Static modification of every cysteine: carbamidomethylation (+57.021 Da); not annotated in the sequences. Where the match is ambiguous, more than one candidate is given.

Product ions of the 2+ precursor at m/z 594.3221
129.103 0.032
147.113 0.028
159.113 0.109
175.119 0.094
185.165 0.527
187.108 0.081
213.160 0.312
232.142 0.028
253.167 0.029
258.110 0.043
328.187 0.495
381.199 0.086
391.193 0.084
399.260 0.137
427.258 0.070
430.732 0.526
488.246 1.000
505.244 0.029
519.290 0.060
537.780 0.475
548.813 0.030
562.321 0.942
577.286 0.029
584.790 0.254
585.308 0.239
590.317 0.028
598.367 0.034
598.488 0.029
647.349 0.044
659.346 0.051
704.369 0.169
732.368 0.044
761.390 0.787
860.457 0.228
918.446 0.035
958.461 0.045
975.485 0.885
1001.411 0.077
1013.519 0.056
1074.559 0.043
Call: IVDVGGQKSER
Chance of being right: 0.99
Modifications: none
Formula: C49H86N16O18
Calculated mass: 1186.6306 Da
Cleavages seen: 9 of 10
Measured neutral mass: 1186.630 Da
Ions assigned:
y1	175.119
a2	185.165
b2	213.160
b3	328.187
y7²⁺	381.199
y3	391.193
a4	399.260
b4	427.258
y8²⁺	430.732
y9²⁺	488.246
y4	519.290
y10²⁺	537.780
y5	647.349
y6	704.369
y7	761.390
y8	860.457
y9-NH3	958.461
y9	975.485
b10	1013.519
y10	1074.559

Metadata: Sample details: run type: standard. The technique used to fragment the peptides was HCD. Origin: chemical peptide synthesis.